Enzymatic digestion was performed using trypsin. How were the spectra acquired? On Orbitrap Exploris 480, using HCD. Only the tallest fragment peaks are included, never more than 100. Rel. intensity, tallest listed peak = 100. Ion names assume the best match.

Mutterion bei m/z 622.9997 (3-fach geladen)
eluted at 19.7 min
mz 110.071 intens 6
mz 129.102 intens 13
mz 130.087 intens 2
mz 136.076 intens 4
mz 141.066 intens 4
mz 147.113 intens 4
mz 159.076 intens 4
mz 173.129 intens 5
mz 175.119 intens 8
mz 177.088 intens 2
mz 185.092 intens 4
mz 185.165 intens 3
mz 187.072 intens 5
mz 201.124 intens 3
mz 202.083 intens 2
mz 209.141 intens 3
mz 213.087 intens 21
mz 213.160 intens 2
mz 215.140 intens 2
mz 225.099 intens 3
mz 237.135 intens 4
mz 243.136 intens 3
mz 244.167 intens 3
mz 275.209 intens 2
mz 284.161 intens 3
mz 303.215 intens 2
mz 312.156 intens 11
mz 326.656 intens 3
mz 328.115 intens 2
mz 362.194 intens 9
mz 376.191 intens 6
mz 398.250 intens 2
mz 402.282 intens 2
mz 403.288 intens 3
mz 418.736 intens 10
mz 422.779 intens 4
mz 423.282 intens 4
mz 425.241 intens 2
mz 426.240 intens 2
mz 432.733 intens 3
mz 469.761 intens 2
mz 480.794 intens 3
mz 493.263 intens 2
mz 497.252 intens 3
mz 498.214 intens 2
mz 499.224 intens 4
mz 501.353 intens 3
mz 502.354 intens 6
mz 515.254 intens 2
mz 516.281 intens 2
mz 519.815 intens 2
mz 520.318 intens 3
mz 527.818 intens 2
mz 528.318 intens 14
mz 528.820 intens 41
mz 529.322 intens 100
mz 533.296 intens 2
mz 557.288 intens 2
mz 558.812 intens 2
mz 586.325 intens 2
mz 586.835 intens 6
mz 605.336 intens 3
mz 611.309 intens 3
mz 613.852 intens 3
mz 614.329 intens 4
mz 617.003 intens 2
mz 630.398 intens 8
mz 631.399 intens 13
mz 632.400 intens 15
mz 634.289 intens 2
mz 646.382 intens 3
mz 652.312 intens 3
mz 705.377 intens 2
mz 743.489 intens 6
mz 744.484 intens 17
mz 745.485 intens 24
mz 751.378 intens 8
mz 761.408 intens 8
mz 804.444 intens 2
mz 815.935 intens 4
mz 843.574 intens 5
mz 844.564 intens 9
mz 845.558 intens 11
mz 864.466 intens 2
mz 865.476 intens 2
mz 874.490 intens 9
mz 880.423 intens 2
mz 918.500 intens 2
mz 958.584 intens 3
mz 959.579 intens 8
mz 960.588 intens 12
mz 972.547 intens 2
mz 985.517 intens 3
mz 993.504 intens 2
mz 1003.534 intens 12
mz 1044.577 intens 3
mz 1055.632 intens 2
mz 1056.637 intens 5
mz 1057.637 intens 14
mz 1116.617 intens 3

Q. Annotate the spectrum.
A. [(147.113, "y1"), (275.209, "y2"), (533.296, "y4"), (646.382, "y5"), (761.408, "y6"), (874.490, "y7"), (1003.534, "y8"), (1116.617, "y9"), (558.812, "y9++"), (815.935, "y14++"), (865.476, "y15++"), (237.135, "b2"), (652.312, "b6"), (326.656, "b6++"), (751.378, "b7"), (376.191, "b7++"), (864.466, "b8"), (432.733, "b8++"), (993.504, "b9"), (497.252, "b9++"), (611.309, "b11++"), (129.102, "y1-H2O"), (130.087, "y1-NH3"), (985.517, "y8-H2O"), (493.263, "y8-H2O++"), (634.289, "b6-H2O"), (209.141, "a2"), (617.003, "prec-H2O+++"), (110.071, "imm. H")]

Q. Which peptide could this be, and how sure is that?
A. HVKDGDVIELDLEEKK
Certainty: 0.99
Competing matches: none found

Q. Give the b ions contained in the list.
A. b2, b6, b7, b8, b9 and b11.